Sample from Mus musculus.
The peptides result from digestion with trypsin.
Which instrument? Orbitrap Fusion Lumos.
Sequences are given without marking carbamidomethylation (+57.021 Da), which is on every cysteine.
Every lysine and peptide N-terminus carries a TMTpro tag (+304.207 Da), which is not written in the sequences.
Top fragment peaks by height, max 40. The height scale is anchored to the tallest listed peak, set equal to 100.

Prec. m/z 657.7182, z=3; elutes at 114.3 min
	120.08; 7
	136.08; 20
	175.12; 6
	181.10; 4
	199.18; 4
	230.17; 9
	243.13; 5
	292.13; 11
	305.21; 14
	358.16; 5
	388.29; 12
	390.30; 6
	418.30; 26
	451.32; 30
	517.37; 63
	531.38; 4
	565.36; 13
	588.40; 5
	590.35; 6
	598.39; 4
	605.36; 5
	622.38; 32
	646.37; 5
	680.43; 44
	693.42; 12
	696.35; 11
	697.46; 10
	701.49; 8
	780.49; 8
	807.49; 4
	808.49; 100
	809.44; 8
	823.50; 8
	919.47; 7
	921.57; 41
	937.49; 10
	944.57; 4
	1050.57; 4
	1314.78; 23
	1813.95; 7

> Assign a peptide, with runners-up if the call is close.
{"LVYQIIEDAGNK": "firm, 99%"}

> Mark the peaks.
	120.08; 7 none
	136.08; 20 imm(Y)
	175.12; 6 none
	181.10; 4 none
	199.18; 4 none
	230.17; 9 none
	243.13; 5 IE internal
	292.13; 11 YQ internal
	305.21; 14 tag ion
	358.16; 5 IED internal
	388.29; 12 none
	390.30; 6 a1
	418.30; 26 b1
	451.32; 30 y1
	517.37; 63 b2
	531.38; 4 none
	565.36; 13 y2
	588.40; 5 none
	590.35; 6 none
	598.39; 4 none
	605.36; 5 y3-NH3
	622.38; 32 y3
	646.37; 5 none
	680.43; 44 b3
	693.42; 12 y4
	696.35; 11 none
	697.46; 10 none
	701.49; 8 none
	780.49; 8 a4
	807.49; 4 none
	808.49; 100 b4
	809.44; 8 none
	823.50; 8 none
	919.47; 7 none
	921.57; 41 b5
	937.49; 10 y6
	944.57; 4 none
	1050.57; 4 y7
	1314.78; 23 none
	1813.95; 7 none
Likely co-fragmented peptide: FDEILEASDGIMVAR, charge 3, m/z 657.35; its peaks: 175.12 y1; 646.37 y6; 696.35 b3; 809.44 b4; 919.47 y9